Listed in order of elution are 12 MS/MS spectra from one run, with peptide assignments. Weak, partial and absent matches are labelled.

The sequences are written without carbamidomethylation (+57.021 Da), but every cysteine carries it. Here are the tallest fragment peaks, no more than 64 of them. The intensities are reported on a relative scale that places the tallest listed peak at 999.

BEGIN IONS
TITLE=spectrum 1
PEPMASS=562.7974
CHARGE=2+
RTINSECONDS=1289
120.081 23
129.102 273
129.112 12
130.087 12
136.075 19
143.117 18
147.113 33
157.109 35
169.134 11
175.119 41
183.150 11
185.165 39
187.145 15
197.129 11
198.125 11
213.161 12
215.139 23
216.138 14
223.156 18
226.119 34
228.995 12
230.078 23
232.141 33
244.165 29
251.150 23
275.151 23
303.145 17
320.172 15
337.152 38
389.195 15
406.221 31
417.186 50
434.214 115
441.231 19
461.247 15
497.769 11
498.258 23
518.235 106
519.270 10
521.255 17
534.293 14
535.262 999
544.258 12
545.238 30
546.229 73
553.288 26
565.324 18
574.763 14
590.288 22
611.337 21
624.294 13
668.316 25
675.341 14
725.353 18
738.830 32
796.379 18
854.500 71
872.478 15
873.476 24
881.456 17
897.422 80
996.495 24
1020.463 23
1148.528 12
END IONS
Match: KVTQFGGTMR
Match confidence: 90%
Chemical formula: C48H81N15O14S | Calculated monoisotopic mass: 1123.5808 Da | Stretches of unproven order: G6-M9
Labelled peaks: 120.081 (immonium F); 129.112 (immonium R); 157.109 (y1-18); 175.119 (y1); 389.195 (y3-18); 521.255 (y5); 668.316 (y6); 796.379 (y7); 897.422 (y8); 996.495 (y9)

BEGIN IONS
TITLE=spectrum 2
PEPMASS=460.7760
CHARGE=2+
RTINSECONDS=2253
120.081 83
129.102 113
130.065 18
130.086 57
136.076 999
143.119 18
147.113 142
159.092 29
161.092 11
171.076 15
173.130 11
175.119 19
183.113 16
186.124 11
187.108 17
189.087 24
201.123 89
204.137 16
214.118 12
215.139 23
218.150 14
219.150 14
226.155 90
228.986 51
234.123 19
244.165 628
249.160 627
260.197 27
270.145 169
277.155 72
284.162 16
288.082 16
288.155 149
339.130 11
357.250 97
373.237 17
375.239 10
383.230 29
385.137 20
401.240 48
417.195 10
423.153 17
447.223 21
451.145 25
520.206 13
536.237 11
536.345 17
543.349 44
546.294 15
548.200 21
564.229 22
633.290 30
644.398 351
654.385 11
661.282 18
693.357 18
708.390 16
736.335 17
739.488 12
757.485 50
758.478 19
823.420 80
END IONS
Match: YITSVLPK
Match confidence: 90%
Chemical formula: C44H73N9O12 | Calculated monoisotopic mass: 919.5379 Da | Stretches of unproven order: S4-V5
Labelled peaks: 129.102 (y1-18); 130.086 (y1-17); 136.076 (immonium Y); 147.113 (y1); 161.092 (internal TS-28); 171.076 (internal TS-18); 187.108 (internal SV); 189.087 (internal TS); 215.139 (internal IT); 226.155 (y2-18); 244.165 (y2); 249.160 (a2); 270.145 (internal TSV-18); 277.155 (b2); 288.155 (internal TSV); 357.250 (y3); 401.240 (internal ITSV); 447.223 (b4-18); 543.349 (y5); 546.294 (b5-18); 644.398 (y6); 757.485 (y7)

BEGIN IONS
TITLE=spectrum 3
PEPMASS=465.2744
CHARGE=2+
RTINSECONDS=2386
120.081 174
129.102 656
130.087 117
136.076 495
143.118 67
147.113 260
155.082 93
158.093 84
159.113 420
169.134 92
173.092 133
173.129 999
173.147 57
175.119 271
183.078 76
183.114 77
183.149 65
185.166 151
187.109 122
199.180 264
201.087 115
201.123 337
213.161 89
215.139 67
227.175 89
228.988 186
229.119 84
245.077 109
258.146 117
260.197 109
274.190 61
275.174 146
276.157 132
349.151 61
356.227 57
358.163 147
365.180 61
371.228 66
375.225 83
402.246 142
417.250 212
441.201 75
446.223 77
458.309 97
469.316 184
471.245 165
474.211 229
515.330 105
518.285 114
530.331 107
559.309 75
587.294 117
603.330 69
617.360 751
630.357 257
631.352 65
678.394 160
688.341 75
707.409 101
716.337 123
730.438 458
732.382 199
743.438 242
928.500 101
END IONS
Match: no confident match

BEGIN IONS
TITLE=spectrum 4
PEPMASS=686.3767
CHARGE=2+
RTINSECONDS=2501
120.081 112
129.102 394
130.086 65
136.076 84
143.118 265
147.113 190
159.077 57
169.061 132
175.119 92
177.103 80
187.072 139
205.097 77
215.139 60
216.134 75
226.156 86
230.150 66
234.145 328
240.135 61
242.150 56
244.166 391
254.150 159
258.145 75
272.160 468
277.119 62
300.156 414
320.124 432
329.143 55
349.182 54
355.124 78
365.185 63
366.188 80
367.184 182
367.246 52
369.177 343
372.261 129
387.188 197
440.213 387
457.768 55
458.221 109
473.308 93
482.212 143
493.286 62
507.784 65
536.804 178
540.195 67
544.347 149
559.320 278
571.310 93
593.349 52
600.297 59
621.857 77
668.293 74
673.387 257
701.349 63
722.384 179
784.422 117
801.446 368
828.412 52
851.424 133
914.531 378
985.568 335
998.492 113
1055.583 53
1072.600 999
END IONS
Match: LGESDKANILPSK
Match confidence: 50%
Labelled peaks: 129.102 (y1-18); 130.086 (y1-17); 143.118 (a2); 147.113 (y1); 216.134 (y2-18); 234.145 (y2); 272.160 (a3); 300.156 (b3); 369.177 (b4-18); 387.188 (b4); 493.286 (y9(2+)); 536.804 (y10(2+)); 701.349 (b7); 985.568 (y9); 1055.583 (y10-17); 1072.600 (y10)

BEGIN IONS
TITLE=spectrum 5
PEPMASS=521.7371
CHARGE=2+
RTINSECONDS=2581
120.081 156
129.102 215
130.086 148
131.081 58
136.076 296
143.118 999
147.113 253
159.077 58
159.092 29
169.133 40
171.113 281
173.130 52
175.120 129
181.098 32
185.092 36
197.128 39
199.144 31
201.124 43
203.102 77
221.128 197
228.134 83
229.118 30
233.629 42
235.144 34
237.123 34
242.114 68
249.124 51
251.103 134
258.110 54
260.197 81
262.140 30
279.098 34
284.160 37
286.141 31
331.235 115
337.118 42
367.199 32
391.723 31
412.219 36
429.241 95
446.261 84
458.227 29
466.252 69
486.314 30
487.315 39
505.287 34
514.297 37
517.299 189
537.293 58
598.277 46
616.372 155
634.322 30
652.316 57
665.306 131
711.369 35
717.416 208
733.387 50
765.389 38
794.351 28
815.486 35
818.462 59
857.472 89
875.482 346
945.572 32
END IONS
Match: TFEPMFDR
Match confidence: 40%
Labelled peaks: 120.081 (immonium F); 175.120 (y1); 221.128 (a2); 249.124 (b2); 665.306 (y5); 794.351 (y6)

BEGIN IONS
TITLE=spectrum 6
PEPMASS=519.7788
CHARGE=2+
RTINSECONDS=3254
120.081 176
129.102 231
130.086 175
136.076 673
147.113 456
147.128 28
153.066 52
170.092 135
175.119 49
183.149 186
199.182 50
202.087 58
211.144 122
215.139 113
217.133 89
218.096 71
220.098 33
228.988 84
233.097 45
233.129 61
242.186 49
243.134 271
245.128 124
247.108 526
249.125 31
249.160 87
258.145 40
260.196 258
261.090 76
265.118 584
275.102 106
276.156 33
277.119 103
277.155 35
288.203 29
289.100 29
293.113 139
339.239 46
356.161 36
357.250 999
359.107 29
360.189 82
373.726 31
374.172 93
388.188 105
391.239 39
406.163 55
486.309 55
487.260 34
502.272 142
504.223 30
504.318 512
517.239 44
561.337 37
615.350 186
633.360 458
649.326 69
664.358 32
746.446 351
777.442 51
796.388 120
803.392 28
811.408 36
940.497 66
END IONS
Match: EYIEFPLK
Match confidence: 98%
Chemical formula: C51H75N9O14 | Calculated monoisotopic mass: 1037.5433 Da | Stretches of unproven order: E1-Y2
Labelled peaks: 120.081 (immonium F); 129.102 (y1-18); 130.086 (y1-17); 136.076 (immonium Y); 147.113 (y1); 183.149 (internal PL-28); 211.144 (internal PL); 215.139 (internal IE-28); 217.133 (internal FP-28); 242.186 (y2-18); 243.134 (internal IE); 245.128 (internal FP); 249.125 (internal EF-28); 249.160 (internal YI-28); 260.196 (y2); 265.118 (a2); 275.102 (b2-18); 277.119 (internal EF); 277.155 (internal YI); 293.113 (b2); 339.239 (y3-18); 356.161 (internal EFP-18); 357.250 (y3); 373.726 (y6(2+)); 374.172 (internal EFP); 388.188 (b3-18); 486.309 (y4-18); 504.318 (y4); 615.350 (y5-18); 633.360 (y5); 746.446 (y6)

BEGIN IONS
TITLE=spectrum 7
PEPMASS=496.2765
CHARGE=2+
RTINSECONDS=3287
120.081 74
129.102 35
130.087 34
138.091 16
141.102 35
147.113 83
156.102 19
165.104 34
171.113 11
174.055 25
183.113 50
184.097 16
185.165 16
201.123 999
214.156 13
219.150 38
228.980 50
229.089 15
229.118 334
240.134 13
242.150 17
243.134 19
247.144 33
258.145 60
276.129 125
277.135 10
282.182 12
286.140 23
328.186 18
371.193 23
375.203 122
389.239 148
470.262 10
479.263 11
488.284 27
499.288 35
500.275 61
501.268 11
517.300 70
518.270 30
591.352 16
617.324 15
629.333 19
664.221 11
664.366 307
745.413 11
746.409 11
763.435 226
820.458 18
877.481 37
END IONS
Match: DLVFQLEK
Match confidence: 85%
Chemical formula: C46H74N10O14 | Calculated monoisotopic mass: 990.5386 Da | Stretches of unproven order: D1-L2, L6-E7
Labelled peaks: 120.081 (immonium F); 129.102 (y1-18); 130.087 (y1-17); 147.113 (y1); 201.123 (a2); 214.156 (internal QL-28); 219.150 (internal VF-28); 229.118 (b2); 242.150 (internal QL); 243.134 (internal LE); 247.144 (internal VF); 258.145 (y2-18); 328.186 (b3); 371.193 (internal QLE); 375.203 (internal VFQ); 389.239 (y3); 488.284 (internal LVFQ); 499.288 (y4-18); 500.275 (y4-17); 517.300 (y4); 664.366 (y5); 746.409 (y6-17); 763.435 (y6)

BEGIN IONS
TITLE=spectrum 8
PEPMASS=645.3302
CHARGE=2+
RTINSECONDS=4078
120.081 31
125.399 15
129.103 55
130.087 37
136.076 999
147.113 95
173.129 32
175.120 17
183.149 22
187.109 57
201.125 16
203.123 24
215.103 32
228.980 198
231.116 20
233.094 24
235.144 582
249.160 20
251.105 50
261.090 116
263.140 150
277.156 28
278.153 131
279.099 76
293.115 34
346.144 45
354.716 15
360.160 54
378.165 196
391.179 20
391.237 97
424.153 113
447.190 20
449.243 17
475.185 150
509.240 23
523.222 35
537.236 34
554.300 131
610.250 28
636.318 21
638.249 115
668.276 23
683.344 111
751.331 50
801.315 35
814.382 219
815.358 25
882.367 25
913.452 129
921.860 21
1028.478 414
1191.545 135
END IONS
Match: unidentified
A peptide near this m/z would explain some peaks: VYDVMEYLMK/2 at m/z 645.81, with 147.113 (y1); 263.140 (b2); 278.153 (y2); 378.165 (b3); 391.237 (y3); 554.300 (y4); 683.344 (y5); 814.382 (y6); 913.452 (y7); 1028.478 (y8); 1191.545 (y9)

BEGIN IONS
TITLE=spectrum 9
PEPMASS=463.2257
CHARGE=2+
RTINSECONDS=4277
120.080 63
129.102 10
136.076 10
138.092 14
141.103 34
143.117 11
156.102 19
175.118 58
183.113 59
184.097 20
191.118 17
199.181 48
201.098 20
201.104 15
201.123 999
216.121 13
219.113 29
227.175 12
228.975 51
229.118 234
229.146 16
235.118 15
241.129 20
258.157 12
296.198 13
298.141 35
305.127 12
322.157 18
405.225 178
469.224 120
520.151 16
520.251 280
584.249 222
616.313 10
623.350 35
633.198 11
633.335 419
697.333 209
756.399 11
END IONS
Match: DLLDFM(ox)R
Match confidence: 90%
Chemical formula: C40H64N10O13S | Calculated monoisotopic mass: 924.4375 Da | Stretches of unproven order: D1-L2
Labelled peaks: 120.080 (immonium F); 175.118 (y1); 199.181 (internal LL-28); 201.123 (a2); 227.175 (internal LL); 229.118 (b2); 258.157 (y2-64); 305.127 (y2-17); 322.157 (y2); 405.225 (y3-64); 469.224 (y3); 520.251 (y4-64); 584.249 (y4); 633.335 (y5-64); 697.333 (y5)

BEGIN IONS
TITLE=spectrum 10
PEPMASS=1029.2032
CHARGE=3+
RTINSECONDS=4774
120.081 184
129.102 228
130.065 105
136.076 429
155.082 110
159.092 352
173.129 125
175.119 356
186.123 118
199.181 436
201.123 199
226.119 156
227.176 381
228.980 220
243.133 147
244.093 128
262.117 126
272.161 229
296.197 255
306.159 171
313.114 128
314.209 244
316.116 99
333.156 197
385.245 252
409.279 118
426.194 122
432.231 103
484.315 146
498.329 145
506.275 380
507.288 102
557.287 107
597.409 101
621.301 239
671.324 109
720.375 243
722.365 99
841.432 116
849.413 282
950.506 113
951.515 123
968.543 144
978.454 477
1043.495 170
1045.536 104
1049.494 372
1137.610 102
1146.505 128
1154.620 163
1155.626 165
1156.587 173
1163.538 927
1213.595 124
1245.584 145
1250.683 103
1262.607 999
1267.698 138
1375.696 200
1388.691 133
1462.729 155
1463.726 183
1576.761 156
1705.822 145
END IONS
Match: no confident match

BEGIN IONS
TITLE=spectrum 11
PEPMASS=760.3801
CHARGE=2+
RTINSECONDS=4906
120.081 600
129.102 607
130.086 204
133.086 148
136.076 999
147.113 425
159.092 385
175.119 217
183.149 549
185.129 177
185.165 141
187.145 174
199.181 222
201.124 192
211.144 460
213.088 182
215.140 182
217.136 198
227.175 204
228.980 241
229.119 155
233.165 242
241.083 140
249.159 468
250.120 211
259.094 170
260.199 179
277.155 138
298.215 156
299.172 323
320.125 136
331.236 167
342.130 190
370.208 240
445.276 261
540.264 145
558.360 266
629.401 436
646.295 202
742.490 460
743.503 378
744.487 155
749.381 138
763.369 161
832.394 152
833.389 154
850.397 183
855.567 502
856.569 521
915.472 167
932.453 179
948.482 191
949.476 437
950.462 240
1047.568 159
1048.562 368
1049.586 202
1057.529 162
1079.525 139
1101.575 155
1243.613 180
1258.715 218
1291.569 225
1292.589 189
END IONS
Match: unidentified
A peptide near this m/z would explain some peaks: NYKEDLSVEETILLALNALK/3 at m/z 759.42, with 147.113 (y1); 260.199 (y2); 331.236 (y3); 445.276 (y4); 558.360 (y5); 629.401 (y6); 850.397 (b7); 855.567 (y8)

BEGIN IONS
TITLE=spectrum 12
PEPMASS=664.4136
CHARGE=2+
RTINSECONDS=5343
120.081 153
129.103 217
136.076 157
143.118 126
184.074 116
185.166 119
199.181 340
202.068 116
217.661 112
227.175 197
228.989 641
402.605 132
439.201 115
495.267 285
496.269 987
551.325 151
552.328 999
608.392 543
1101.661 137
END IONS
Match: none found

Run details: The digestion used trypsin. The fragmentation method was HCD, and the measurements were made on Orbitrap Exploris 480.